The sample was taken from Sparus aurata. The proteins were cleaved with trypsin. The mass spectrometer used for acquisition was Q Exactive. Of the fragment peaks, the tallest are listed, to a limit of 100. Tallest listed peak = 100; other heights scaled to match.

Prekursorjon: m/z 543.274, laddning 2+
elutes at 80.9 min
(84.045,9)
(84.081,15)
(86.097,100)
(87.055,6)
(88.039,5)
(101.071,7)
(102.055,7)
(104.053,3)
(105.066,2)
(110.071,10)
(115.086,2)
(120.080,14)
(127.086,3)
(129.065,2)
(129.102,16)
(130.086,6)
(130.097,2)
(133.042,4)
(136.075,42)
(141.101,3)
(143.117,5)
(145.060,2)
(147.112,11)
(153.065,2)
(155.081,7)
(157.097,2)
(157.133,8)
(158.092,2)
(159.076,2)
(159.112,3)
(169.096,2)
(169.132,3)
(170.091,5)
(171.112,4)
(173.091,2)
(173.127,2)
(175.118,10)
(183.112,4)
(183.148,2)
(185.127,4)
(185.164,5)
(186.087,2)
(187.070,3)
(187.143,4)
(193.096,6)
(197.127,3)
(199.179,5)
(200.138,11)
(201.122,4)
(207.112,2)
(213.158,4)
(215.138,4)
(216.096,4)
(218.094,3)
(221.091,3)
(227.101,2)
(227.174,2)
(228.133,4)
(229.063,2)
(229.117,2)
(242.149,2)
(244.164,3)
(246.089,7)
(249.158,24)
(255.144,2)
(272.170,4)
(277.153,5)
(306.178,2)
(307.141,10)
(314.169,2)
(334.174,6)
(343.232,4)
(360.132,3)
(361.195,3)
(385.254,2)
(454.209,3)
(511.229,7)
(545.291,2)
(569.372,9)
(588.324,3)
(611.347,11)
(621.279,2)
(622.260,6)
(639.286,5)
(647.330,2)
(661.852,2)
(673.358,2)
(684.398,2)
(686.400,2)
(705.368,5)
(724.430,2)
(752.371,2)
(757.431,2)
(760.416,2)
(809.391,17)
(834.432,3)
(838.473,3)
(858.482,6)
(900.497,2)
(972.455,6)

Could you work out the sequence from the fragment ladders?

A neutral mass of 1084.533 Da follows from the precursor at m/z 543.274 with charge 2+.

y series | from C-terminus | start H2O + H+ (19.018):
y1 147.112: +128.094 = K
y2 307.141: +160.029 = C(+57.02)
y3 454.209: +147.068 = F
y4 511.229: +57.020 = G
y5 639.286: +128.057 = Q
y6 752.371: +113.085 = L/I
y7 809.391: +57.020 = G
y8 972.455: +163.064 = Y
MH+ exceeds the last y ion by 113.09, corresponding to L/I

The b series goes from the N-terminus, and its starting value is a proton (1.007):
b2 277.153: +276.146 = possibly L/I + Y (order not shown)
b3 334.174: +57.021 = G

The matching sequence is IYGIQGFC(+57.02)K, which has a calculated mass of 1084.538 Da. The masses do not tell L from I, so that choice is not read from the ladders.

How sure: 0.99
Fragment assignments:
* 84.05 = immonium Q-NH3
* 84.08 = immonium K-NH3
* 86.10 = immonium L/I
* 101.07 = immonium Q
* 120.08 = immonium F
* 129.10 = y_1-H2O
* 130.09 = y_1-NH3
* 133.04 = immonium C(cam)
* 136.08 = immonium Y
* 143.12 = internal-GI-CO
* 147.11 = y_1
* 158.09 = internal-QG-CO
* 171.11 = internal-GI
* 186.09 = internal-QG
* 193.10 = internal-YG-CO
* 221.09 = internal-YG
* 242.15 = internal-IQ
* 249.16 = a_2
* 277.15 = b_2
* 306.18 = a_3
* 307.14 = y_2
* 334.17 = b_3
* 454.21 = y_3
* 511.23 = y_4
* 622.26 = y_5-NH3
* 639.29 = y_5
* 752.37 = y_6
* 809.39 = y_7
* 972.46 = y_8